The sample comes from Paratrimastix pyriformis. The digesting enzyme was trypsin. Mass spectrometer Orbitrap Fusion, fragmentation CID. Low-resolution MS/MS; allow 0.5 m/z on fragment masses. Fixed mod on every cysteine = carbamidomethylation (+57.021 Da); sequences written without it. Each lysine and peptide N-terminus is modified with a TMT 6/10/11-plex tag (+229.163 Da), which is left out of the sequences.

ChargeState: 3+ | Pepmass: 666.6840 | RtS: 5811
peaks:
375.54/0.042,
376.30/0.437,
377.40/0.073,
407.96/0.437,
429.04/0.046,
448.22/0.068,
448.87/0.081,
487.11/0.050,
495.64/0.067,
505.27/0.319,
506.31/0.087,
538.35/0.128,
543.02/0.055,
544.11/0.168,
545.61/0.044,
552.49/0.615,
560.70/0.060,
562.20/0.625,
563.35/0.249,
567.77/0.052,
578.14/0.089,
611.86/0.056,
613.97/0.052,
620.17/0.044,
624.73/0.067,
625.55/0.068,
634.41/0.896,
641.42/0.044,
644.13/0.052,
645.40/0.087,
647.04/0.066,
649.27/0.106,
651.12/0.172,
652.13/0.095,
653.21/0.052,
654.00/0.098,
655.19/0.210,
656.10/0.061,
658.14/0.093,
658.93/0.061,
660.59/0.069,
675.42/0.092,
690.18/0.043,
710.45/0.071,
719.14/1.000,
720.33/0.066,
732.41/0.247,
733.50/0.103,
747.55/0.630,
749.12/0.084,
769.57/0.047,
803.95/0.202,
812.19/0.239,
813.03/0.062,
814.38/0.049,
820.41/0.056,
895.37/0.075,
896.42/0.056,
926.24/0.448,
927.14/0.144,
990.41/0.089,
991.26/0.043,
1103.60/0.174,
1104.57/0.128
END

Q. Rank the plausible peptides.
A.
#1 CNSVQDGIYGLGEK, very high

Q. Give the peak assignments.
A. 376.30 (y1), 377.40 (y1 isotope), 505.27 (y2), 506.31 (y2 isotope), 552.49 (b8++), 562.20 (y3), 563.35 (y3 isotope), 655.19 (y10++), 675.42 (y4), 690.18 (b4), 719.14 (b11++), 732.41 (y5), 733.50 (y5 isotope), 747.55 (b12++), 812.19 (b13++), 895.37 (y6), 990.41 (b7), 991.26 (b7 isotope), 1103.60 (b8), 1104.57 (b8 isotope)

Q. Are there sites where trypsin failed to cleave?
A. Count: 0.

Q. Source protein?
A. Alpha-glucosidase 2 (PAPYR_2703, A0ABQ8UNW1), residues 141 to 154.